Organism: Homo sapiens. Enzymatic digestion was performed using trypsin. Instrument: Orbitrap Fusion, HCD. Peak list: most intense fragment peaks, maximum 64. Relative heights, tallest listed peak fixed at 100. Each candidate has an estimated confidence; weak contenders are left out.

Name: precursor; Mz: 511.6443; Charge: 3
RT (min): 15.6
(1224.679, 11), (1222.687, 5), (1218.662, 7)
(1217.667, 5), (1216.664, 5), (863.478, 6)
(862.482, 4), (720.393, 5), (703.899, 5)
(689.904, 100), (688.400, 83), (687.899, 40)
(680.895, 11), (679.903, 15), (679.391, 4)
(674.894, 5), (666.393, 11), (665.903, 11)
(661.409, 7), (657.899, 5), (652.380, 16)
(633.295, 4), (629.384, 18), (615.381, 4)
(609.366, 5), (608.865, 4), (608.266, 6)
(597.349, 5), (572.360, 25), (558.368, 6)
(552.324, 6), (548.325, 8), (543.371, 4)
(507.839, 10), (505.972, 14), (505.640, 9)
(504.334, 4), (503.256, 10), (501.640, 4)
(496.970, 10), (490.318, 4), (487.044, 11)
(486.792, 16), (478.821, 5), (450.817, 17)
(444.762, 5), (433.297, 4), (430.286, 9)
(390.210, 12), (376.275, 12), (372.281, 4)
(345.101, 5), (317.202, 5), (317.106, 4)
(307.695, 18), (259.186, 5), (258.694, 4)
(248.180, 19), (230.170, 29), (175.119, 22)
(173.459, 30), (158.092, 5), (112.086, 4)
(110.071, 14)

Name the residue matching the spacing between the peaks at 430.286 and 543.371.
Spacing 113.085 -> leucine or isoleucine (L/I), residue mass 113.084.

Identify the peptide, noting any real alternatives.
1. [TMT6plex]-SLLK[TMT6plex]NENTR (99%)

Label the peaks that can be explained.
112.086 = R-NH3 immonium, 158.092 = y1-NH3, 175.119 = y1, 230.170 = cleaved tag, 317.202 = b1, 390.210 = y3, 430.286 = b2, 450.817 = b4 2+, 505.640 = prec-H2O 3+, 505.972 = prec-NH3 3+, 507.839 = b5 2+, 543.371 = b3, 552.324 = y7 2+, 572.360 = b6 2+, 608.865 = y8 2+, 609.366 = y8 2+ M+1, 629.384 = b7 2+, 633.295 = y5, 679.903 = b8 2+

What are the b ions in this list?
b1, b2, b3, b4, b5, b6, b7 and b8.